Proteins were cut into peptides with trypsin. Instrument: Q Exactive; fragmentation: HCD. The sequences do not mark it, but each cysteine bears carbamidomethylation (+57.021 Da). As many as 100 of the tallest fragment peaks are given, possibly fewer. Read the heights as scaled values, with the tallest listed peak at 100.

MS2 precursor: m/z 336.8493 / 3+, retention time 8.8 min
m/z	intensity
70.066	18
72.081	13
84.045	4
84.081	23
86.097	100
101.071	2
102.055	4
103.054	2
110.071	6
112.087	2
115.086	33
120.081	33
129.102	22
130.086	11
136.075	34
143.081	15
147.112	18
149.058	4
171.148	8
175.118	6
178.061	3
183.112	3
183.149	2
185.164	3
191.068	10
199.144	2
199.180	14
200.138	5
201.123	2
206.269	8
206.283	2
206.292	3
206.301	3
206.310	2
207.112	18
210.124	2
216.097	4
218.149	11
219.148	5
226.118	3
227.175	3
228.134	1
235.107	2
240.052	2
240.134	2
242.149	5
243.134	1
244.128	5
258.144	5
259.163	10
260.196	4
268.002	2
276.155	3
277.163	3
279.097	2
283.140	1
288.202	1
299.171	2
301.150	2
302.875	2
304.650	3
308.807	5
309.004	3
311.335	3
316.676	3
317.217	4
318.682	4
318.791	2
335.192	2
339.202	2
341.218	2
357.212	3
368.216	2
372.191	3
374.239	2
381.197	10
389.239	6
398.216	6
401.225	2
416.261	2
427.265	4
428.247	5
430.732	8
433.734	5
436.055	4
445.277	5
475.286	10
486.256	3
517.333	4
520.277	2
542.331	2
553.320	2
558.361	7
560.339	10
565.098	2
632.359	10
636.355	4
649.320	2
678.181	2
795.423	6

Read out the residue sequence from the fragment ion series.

The precursor m/z of 336.8493 at charge 3+ translates to a neutral mass of 1007.526 Da.

y ions read from the C-terminal end; the starting point is water plus a proton (19.018):
y1 147.112: +128.094 = K
y2 276.155: +129.043 = E
y3 389.239: +113.084 = L/I
y4 517.333: +128.094 = K
y5 632.359: +115.026 = D
y6 795.423: +163.064 = Y
Intact peptide (MH+) less the final y ion: 213.11 = a mass that would fit G + R, or N + V

From these steps alone: [213.11 Da]YDKLEK. L stands for leucine or isoleucine, which have the same mass.

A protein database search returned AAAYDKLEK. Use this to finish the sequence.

Gap 213.11 -> AAA (213.111)
Peptide mass: 1007.529 Da (calculated).

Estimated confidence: 0.99
Explained peaks: 147.11 y1+ | 276.16 y2+ | 389.24 y3+ | 517.33 y4+ | 632.36 y5+ | 795.42 y6+ | 398.22 y6++ | 433.73 y7++ | 143.08 b2+ | 129.10 y1-H2O+ | 130.09 y1-NH3+ | 258.14 y2-H2O+ | 115.09 a2+ | 357.21 DKL internal | 486.26 DKLE internal | 520.28 YDKL internal | 84.05 imm(E-H2O) | 84.08 imm(K-NH3) | 86.10 imm(L/I) | 102.06 imm(E) | 136.08 imm(Y)